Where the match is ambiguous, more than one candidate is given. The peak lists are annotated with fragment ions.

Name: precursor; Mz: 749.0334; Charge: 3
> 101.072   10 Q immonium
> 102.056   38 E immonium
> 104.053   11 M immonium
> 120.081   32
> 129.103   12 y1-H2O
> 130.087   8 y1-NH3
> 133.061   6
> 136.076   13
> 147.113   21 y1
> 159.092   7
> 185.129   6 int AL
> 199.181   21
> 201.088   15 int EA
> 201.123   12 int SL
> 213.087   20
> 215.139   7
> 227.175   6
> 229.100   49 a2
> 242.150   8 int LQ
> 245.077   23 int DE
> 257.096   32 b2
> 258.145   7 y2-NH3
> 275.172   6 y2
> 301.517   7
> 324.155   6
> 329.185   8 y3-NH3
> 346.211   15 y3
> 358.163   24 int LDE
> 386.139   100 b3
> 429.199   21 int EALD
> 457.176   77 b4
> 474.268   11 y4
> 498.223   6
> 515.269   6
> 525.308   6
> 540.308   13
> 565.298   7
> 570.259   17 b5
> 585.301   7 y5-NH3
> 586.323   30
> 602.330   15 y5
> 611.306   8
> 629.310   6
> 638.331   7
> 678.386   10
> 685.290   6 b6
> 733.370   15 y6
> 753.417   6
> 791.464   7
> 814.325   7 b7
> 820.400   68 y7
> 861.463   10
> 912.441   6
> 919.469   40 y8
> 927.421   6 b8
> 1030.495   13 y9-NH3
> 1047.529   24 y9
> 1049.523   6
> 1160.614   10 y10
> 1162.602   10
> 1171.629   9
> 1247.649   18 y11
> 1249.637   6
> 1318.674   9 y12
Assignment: C(pyrocam)IEALDELASLQVSMQQAQK
Confidence in the match: 0.75
Runners-up: anything else (0.25)
Precursor neutral mass: 2244.078 Da

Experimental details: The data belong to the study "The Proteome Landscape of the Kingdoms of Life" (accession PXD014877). Sample conditions: organism: Gallus gallus; fraction: high-pH fraction 7. Digestion of the proteins employed trypsin. Instrument = Q Exactive; fragmentation = HCD.